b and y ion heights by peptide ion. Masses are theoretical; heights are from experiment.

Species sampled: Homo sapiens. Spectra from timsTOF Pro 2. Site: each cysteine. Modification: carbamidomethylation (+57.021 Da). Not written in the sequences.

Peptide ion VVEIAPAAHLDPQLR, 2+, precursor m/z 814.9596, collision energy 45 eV
328.187  54 (b3)
441.271  94 (b4)
512.308  47 (b5)
513.314  100 (y4)
609.361  9 (b6)
628.341  13 (y5)
680.398  22 (b7)
741.425  33 (y6)
751.435  28 (b8)
878.484  23 (y7)
949.521  28 (y8)
1001.578  13 (b10)
1020.559  27 (y9)
1116.605  41 (b11)
1117.611  72 (y10)
1188.648  18 (y11)
1301.732  10 (y12)
1341.716  31 (b13)
1430.775  23 (y13)

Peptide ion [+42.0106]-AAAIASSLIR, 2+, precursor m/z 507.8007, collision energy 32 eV
256.129  56 (b3)
369.213  98 (b4)
488.319  100 (y4)
575.351  75 (y5)
646.388  99 (y6)
759.472  95 (y7)
830.509  32 (y8)
901.547  65 (y9)

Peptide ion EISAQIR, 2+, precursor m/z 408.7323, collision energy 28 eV
243.134  27 (b2)
288.203  48 (y2)
416.262  44 (y3)
487.299  48 (y4)
574.331  100 (y5)
687.415  56 (y6)

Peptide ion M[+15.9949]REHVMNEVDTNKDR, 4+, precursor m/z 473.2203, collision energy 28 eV
285.626  89 (b4++)
290.146  35 (y2)
335.160  81 (b5++)
418.241  7 (y3)
433.186  100 (b3)
457.702  60 (b7++)
522.224  85 (b8++)
611.280  83 (y10++)
669.314  40 (b5)
748.358  51 (y6)
847.427  48 (y7)

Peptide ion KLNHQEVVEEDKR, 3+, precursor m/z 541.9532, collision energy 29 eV
242.186  5 (b2)
303.214  32 (y2)
311.177  50 (b5++)
375.698  52 (b6++)
388.201  52 (y6++)
418.241  41 (y3)
425.233  54 (b7++)
493.288  19 (b4)
539.288  49 (b9++)
547.283  27 (y4)
566.286  26 (y9++)
621.347  31 (b5)
634.815  41 (y10++)
661.323  100 (b11++)
676.326  21 (y5)
691.837  30 (y11++)
750.389  61 (b6)
775.394  61 (y6)
849.458  33 (b7)
874.463  37 (y7)
1003.505  47 (y8)
1131.564  33 (y9)

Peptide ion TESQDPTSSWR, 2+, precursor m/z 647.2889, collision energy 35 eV
361.198  79 (y2)
448.230  56 (y3)
733.363  32 (y6)
848.390  100 (y7)
1063.480  11 (y9)

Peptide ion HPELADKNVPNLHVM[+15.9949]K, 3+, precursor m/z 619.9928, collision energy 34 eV
235.119  38 (b2)
294.148  33 (y2)
364.162  29 (b3)
393.217  54 (y3)
427.731  100 (y7++)
453.227  45 (b8++)
477.246  27 (b4)
502.762  47 (b9++)
530.276  38 (y4)
534.287  24 (y9++)
548.283  32 (b5)
551.288  76 (b10++)
643.360  38 (y5)
655.848  11 (y11++)
663.310  22 (b6)
733.381  45 (b13++)
757.403  28 (y6)
782.915  39 (b14++)
791.405  41 (b7)
812.430  19 (y14++)
854.455  36 (y7)
856.433  11 (b15++)
860.956  74 (y15++)
905.448  10 (b8)
953.524  42 (y8)
1004.516  31 (b9)
1067.567  45 (y9)
1195.662  36 (y10)

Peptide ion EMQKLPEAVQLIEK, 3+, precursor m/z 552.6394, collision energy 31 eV
276.155  47 (y2)
389.149  43 (b3)
389.239  28 (y3)
502.324  56 (y4)
513.795  43 (y9++)
517.244  58 (b4)
577.797  77 (b10++)
630.328  49 (b5)
630.382  59 (y5)
634.339  78 (b11++)
727.381  51 (b6)
729.451  50 (y6)
800.488  20 (y7)
856.423  29 (b7)
927.460  34 (b8)
929.530  88 (y8)
1026.529  100 (b9)
1026.583  42 (y9)
1267.672  26 (b11)